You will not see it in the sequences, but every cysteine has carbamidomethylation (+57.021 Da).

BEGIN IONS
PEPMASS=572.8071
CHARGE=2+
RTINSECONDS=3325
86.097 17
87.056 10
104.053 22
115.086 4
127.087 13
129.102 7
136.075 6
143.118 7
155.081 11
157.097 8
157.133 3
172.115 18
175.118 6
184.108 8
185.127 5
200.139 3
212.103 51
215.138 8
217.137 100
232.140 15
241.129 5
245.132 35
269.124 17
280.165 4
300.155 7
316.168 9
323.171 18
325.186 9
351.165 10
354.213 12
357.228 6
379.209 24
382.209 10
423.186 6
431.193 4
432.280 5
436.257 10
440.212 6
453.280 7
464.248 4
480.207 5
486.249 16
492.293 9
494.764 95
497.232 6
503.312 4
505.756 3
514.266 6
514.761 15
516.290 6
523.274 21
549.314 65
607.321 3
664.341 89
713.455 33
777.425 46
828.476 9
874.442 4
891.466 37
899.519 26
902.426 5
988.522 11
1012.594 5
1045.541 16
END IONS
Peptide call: VGPNLN[Deamidated]GLFGR
Reliability: 0.99
Mods: deamidation on N6 | Chemical formula: C51H81N15O15 | Calculated monoisotopic mass: 1143.6037 Da | Mass error: -3.5 ppm | Explained intensity: 62% | Protein: Cytochrome c domain-containing protein (PSYICH_LOCUS1919, A0A9P0CIY4) | Residues: 33-43 | Order not fixed by the main ion series: none
Peak identities: immonium L/I at 86.097, immonium N at 87.056, GP-CO internal at 127.087, a2 at 129.102, GP internal at 155.081, b2 at 157.097, y1 at 175.118, PN-CO internal at 184.108, PN internal at 212.103, y2 at 232.140, GPN internal at 269.124, PNL internal at 325.186, b4-NH3 at 351.165, y3 at 379.209, GPNL internal at 382.209, PNLN[Deamidated] internal at 440.212, b5-NH3 at 464.248, y9-NH3++ at 486.249, y4 at 492.293, y9++ at 494.764, PNLN[Deamidated]G internal at 497.232, y10-NH3++ at 514.761, y10++ at 523.274, y5 at 549.314, y6 at 664.341, y7 at 777.425, y8-NH3 at 874.442, y8 at 891.466, y9 at 988.522, y10 at 1045.541

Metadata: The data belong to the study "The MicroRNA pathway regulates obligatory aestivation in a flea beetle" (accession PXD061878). The analysed material came from Psylliodes chrysocephalus. The proteins had been digested by trypsin. Fragmentation was carried out by HCD, with Q Exactive as the instrument.